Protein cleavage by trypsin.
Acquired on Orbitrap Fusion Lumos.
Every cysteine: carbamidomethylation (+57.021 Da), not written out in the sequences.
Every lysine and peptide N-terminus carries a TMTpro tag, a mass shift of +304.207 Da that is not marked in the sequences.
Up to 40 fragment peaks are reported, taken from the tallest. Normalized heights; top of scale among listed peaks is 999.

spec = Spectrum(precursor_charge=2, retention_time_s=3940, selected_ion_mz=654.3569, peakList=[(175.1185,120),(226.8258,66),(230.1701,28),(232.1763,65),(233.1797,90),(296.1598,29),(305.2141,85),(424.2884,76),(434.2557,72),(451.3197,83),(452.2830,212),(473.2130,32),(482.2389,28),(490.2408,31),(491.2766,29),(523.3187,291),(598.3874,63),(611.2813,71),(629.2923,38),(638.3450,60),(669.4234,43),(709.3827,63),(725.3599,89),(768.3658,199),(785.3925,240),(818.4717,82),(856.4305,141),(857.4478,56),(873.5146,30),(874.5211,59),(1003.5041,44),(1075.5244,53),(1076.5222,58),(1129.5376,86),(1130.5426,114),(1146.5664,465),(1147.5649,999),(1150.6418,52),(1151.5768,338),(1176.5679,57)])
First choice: FAPPTWER, probability 99%
Modifications: only the fixed ones
Molecular formula: C56[13C]7H91N13[15N]2O15
Theoretical neutral mass: 1306.6995 Da
Error: -0.2 ppm
Cleavages seen: 4 of 7
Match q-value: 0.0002
Precursor neutral mass: 1306.699 Da
Matched peaks: 523.3187 [b2+]; 785.3925 [y6+]; 452.2830 [b1+]; 768.3658 [y6-NH3+]; 856.4305 [y7+]; 175.1185 [y1+]; 305.2141 [whole tag]; 818.4717 [b5+]; 424.2884 [a1+]; 611.2813 [PPTWE internal]; 473.2130 [y3-NH3+]; 490.2408 [y3+]; 296.1598 [PPT internal]; 482.2389 [PPTW internal]